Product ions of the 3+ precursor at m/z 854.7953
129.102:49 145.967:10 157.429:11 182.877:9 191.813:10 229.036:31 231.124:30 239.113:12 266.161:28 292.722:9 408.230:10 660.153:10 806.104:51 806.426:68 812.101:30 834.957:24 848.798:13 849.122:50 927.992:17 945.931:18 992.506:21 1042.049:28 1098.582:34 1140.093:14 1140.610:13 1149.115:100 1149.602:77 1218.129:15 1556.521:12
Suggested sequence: KHTLVEADIGIQAERVRGVNASAQ (0.90)
Mods: none; Mass error: -1.3 ppm; Matched intensity: 48%; Cleavages seen: 7 of 23; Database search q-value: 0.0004; Protein's organism: Homo sapiens
Peaks accounted for:
- 1149.115: y22++
- 849.122: precursor-NH3+++
- 1098.582: y21++
- 812.101: y23+++
- 266.161: b2
- 1042.049: y20++
- 834.957: y16++
- 992.506: y19++
- 927.992: y18++
- 1140.093: y22-H2O++
- 848.798: precursor-H2O+++
- 1140.610: y22-NH3++
- 239.113: int(HT)

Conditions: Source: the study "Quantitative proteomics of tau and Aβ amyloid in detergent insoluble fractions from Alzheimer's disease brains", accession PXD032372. Sample from Homo sapiens. Sample details: material: frontal cortex; clinical group: Alzheimer's disease. Enzymatic digestion was performed using Lys-N. Setup: Orbitrap Eclipse, HCD.